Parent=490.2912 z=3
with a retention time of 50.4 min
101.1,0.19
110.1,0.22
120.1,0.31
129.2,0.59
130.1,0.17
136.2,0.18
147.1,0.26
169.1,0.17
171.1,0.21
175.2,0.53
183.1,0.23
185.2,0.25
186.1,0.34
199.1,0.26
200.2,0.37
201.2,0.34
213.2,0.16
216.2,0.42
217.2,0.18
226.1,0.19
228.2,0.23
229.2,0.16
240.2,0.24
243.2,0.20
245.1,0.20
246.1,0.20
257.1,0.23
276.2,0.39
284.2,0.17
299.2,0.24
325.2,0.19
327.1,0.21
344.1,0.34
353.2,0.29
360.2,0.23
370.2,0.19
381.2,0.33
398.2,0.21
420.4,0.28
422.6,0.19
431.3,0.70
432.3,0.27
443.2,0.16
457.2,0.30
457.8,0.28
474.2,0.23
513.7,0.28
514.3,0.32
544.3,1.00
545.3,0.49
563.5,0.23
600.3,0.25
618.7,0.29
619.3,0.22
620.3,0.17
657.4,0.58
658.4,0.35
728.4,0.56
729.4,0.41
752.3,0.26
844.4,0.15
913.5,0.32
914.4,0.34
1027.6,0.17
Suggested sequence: TNQVLGQALLAK[Carbamidomethyl]R (confidence 75%)
Neutral mass: 1467.852 Da
Ions assigned: 175.2 -> y1; 360.2 -> y2; 431.3 -> y3; 544.3 -> y4; 657.4 -> y5; 728.4 -> y6; 913.5 -> y8; 457.2 -> y8^2; 513.7 -> y9^2; 563.5 -> y10^2; 344.1 -> b3; 443.2 -> b4; 327.1 -> b3-NH3; 216.2 -> b2 or y3^2; 432.3 -> y3 13C

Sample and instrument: Taxonomy: Salmonella phage SPN3US. The sample: material: cells; medium: M9CA medium with glucose. The peptides come from proteins digested with trypsin. Mass spectrometer used: Orbitrap Fusion Lumos. The fragment scans are low resolution (about ±0.5 m/z).